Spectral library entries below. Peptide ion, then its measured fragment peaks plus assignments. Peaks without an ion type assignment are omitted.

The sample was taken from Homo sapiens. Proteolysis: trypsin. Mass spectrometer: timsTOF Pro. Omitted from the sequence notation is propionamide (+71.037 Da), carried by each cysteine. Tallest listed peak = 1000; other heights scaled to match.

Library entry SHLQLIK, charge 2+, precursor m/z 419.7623
225.099=186[b2] 320.174=85[b3-H2O] 338.184=416[b3]
355.235=264[LQL internal] 376.249=62[y6(2+)] 448.230=85[b4-H2O]
466.243=1000[b4] 483.333=53[y4-H2O] 492.296=227[HLQL internal]
501.342=118[y4] 561.312=124[b5-H2O] 579.330=139[b5]
614.427=263[y5]
Confidence in the match: 95%

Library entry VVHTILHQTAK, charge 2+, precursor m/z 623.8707
239.114=297[HT internal] 336.204=930[b3] 419.241=173[b4-H2O]
429.254=228[y4-H2O] 430.231=202[y4-NH3] 437.252=348[b4]
456.273=124[y8(2+)] 464.770=201[b8(2+)] 515.299=132[b9(2+)]
515.788=146[y9-H2O(2+)] 515.799=164[b9(2+) isotope] 524.799=1000[y9(2+)]
542.311=151[b10-NH3(2+)] 550.339=183[b5] 565.333=296[y10-H2O(2+)]
574.334=536[y10(2+)] 584.320=609[y5] 697.397=479[y6]
810.485=594[y7] 911.528=603[y8] 1031.564=122[y9-NH3]
1048.581=357[y9]
Confidence in the match: 99%